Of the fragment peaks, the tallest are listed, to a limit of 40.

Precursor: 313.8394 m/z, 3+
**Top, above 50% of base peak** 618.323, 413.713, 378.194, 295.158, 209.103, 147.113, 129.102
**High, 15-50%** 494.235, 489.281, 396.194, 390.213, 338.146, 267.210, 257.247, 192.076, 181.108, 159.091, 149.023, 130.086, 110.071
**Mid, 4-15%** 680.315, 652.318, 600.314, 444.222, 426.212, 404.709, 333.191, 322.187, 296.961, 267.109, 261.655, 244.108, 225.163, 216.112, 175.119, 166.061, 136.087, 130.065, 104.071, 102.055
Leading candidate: LAHEVGWK (prob. 99%)
Formula: C44H66N12O11 | Error: -1.1 ppm | Matched intensity: 77% | Backbone bonds with an ion: 7 of 7 | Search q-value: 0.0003 | Neutral mass: 938.496 Da | Residues the ladder does not order: none
Fragment annotation: immonium E = 102.055, immonium H = 110.071, y1-H2O = 129.102, y1-NH3 = 130.086, y1 = 147.113, immonium W = 159.091, int AH-CO = 181.108, int AH = 209.103, int GW-CO = 216.112, int GW = 244.108, int HE = 267.109, b6-H2O 2+ = 295.158, b3 = 322.187, y2 = 333.191, int AHE = 338.146, y6 2+ = 378.194, y3 = 390.213, y7-H2O 2+ = 404.709, y7 2+ = 413.713, y4 = 489.281, y5-H2O = 600.314, y5 = 618.323

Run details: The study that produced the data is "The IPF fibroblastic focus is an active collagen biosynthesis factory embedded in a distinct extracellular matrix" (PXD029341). Sampled organism(s): Homo sapiens. Sample details: material: lung tissue, laser capture microdissected; clinical group: non-fibrotic control. Proteolytic enzyme: trypsin. The instrument was Q Exactive HF, and the fragmentation method was HCD.